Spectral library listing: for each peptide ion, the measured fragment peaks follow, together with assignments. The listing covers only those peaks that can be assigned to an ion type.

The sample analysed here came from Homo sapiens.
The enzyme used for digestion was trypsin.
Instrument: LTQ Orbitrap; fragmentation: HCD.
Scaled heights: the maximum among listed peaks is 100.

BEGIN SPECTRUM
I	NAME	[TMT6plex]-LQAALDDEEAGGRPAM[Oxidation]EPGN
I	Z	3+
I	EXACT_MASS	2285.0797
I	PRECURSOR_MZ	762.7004
Product m/z	Abundance	annotation
102.05	14	immonium E
133.06	17	y1
155.08	30	int(PG)
173.06	11	y2-NH3
190.08	21	y2
217.08	5	int(DE-CO)
229.12	6	int(LD)
230.17	25	cleaved tag
231.06	8	int(DD)
241.08	5	int(EE-H2O)
245.08	15	int(DE)
259.09	6	int(EE)
270.11	13	y3-NH3
287.13	100	y3
315.26	7	a1
316.13	7	int(PAM[Oxidation])
343.25	22	b1
344.14	10	int(LDD)
360.10	7	int(DDE)
445.17	12	int(PAM[Oxidation]E)
471.31	30	b2
542.35	44	b3
585.39	6	a4
613.39	94	b4
726.47	37	b5
731.30	9	y7
778.40	41	b13++
841.50	42	b6
862.44	12	b15++
880.43	6	y9-CH4SO
887.40	5	y8
935.96	7	b16++
937.45	26	y10-CH4SO
944.42	7	y9
956.52	55	b7
984.42	6	y10-NH3
1000.48	25	b17++
1001.45	25	y10
1008.49	16	y11-CH4SO
1055.46	6	y11-NH3
1072.48	14	y11
1085.57	22	b8
1214.61	10	b9
END SPECTRUM
How sure: 98%

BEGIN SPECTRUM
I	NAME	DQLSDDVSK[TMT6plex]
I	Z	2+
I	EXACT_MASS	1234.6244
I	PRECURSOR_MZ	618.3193
Product m/z	Abundance	annotation
101.07	1	immonium Q
173.13	2	int(LS-CO)
183.11	1	int(LS-H2O)
185.06	1	int(SD-H2O)
187.11	2	int(VS)
201.12	6	int(LS)
203.07	1	int(SD)
216.10	7	a2
226.08	14	b2-H2O
227.07	22	b2-NH3
230.17	14	cleaved tag
242.15	1	int(QL)
244.09	100	b2
298.14	3	int(LSD-H2O)
316.15	2	int(LSD)
318.09	8	int(SDD)
329.18	1	a3
339.17	3	b3-H2O
340.15	3	b3-NH3
357.18	11	b3
376.28	27	y1
417.16	2	int(SDDV)
426.20	2	b4-H2O
427.18	2	b4-NH3
431.18	6	int(LSDD)
444.21	2	b4
445.30	1	y2-H2O
463.31	86	y2
541.23	1	b5-H2O
542.21	1	b5-NH3
562.38	37	y3
677.40	30	y4
774.42	2	y5-H2O
792.43	33	y5
861.45	5	y6-H2O
879.46	69	y6
974.53	2	y7-H2O
992.54	22	y7
END SPECTRUM
How sure: 99%

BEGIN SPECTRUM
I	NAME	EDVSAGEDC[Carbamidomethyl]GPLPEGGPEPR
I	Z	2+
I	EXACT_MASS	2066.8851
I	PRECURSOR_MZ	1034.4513
Product m/z	Abundance	annotation
159.08	6	int(SA)
175.12	13	y1
187.07	7	int(GE)
187.11	5	int(VS)
217.08	6	a2
227.07	12	b2-H2O
245.08	28	b2
255.15	8	y2-NH3
272.17	58	y2
284.12	5	int(PEG)
302.10	7	int(GED)
326.13	5	b3-H2O
344.15	7	b3
345.14	4	int(SAGE)
373.14	5	int(AGED)
413.17	10	b4-H2O
498.27	9	y4
555.29	10	y5
567.24	6	int(PEGGPE)
612.31	39	y6
741.35	5	y7
821.39	5	y8-NH3
838.40	100	y8
1048.54	25	y10
1105.56	26	y11
1265.59	14	y12
1266.59	20	y12 iso1
1380.62	9	y13
1381.62	13	y13 iso1
1566.68	7	y15
1567.68	13	y15 iso1
END SPECTRUM
How sure: 99%

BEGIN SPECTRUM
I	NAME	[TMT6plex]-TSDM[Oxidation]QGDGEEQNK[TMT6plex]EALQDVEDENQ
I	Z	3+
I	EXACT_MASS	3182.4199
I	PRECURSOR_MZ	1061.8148
Product m/z	Abundance	annotation
102.05	22	immonium E
147.08	40	y1
227.07	41	int(ED-H2O)
230.17	65	cleaved tag
244.09	77	y2-NH3
245.08	41	int(ED)
261.12	45	y2
344.14	10	int(DVE)
356.11	20	int(EDE-H2O)
374.12	16	int(EDE)
488.16	20	y4-NH3
533.27	100	b3
680.31	24	b4
808.37	10	b5
865.39	11	b6
916.42	46	b7-CH4SO
947.94	22	b13++
980.43	52	b7
1012.47	76	b14++
1047.99	60	b15++
1095.53	10	b16-H2O++
1104.52	39	b16++
1159.54	9	b17-H2O++
1168.55	25	b17++
1226.07	59	b18++
1275.61	8	b19++
END SPECTRUM
How sure: 99%